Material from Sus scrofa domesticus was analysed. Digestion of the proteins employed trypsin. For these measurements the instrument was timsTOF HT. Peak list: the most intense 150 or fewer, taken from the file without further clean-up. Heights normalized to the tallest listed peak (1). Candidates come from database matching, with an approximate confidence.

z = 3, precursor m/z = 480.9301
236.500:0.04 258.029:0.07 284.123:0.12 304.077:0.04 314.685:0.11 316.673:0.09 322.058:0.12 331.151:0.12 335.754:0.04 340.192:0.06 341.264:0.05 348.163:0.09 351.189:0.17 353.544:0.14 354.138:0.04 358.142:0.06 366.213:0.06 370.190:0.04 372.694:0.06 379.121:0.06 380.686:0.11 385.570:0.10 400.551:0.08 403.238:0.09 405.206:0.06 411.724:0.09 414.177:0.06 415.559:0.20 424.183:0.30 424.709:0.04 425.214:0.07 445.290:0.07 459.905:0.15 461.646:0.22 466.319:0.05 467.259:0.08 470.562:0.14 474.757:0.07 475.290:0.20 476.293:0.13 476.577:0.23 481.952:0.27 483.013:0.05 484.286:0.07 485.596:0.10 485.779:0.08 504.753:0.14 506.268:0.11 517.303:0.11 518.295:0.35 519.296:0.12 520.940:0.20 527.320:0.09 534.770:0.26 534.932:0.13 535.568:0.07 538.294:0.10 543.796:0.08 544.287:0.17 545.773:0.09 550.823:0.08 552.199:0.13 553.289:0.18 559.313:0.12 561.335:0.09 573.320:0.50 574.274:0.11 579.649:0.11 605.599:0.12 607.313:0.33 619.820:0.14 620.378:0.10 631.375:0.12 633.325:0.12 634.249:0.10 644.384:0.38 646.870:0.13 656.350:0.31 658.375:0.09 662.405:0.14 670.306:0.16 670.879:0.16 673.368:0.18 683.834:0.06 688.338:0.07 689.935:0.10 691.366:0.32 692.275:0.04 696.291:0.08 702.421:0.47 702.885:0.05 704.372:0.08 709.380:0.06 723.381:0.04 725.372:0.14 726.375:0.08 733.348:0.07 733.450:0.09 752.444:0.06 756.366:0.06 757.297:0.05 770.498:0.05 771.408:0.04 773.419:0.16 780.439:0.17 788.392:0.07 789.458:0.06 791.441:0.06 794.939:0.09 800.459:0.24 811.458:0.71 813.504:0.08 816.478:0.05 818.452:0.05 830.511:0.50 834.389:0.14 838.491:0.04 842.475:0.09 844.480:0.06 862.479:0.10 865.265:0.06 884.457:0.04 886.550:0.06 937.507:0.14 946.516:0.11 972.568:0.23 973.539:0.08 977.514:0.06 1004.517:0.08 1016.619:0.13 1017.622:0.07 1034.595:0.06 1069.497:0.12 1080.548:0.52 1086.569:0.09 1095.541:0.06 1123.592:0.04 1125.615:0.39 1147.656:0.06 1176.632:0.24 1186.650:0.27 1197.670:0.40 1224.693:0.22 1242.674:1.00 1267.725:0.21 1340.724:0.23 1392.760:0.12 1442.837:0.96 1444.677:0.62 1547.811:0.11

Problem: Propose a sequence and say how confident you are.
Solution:
1. TPPEWKALLETR (near certain)

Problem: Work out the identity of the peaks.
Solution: y10 = 1242.674, y9++ = 573.320, y7 = 830.511, y6 = 702.421, y4 = 518.295, y10-H2O = 1224.693, y5 = 631.375, y4 isotope = 519.296, y3 = 405.206, b6++ = 370.190

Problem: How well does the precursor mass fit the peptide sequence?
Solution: Calculation gives m/z 480.9330, hence an error of -6.1 ppm.

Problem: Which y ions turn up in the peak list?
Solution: y3, y4, y5, y6, y7, y9 and y10.

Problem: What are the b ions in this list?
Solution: b6.